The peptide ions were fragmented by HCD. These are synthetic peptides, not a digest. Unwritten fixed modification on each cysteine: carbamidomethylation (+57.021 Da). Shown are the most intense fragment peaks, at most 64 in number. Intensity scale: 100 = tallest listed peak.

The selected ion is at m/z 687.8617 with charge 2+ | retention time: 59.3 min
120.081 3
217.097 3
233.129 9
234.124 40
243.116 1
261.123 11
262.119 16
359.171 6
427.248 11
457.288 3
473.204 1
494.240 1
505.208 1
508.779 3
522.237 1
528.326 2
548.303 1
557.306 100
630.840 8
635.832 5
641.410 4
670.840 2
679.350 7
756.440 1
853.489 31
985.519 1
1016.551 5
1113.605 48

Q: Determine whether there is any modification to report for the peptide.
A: No reportable modification.

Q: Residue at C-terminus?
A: K = lysine.

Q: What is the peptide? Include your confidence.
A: NFPYPDLAGPRK (very high)

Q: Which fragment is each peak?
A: y4 457.288; y5 +A 528.326; y6 +L 641.410; y7 +D 756.440; y8 +P 853.489; y8²⁺ 427.248; y9 +Y 1016.551; y9²⁺ 508.779; y10 +P 1113.605; y10²⁺ 557.306; y11²⁺ +F 630.840; b2 +NF 262.119; b3 +P 359.171; b4 +Y 522.237; y10-H2O²⁺ 548.303; b4-NH3 505.208; a2 234.124; a4 494.240; precursor-NH3²⁺ 679.350; int. PY-CO 233.129; int. PY 261.123; int. PYPD 473.204; Imm-F 120.081

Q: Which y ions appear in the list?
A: y4, y5, y6, y7, y8, y9, y10 and y11.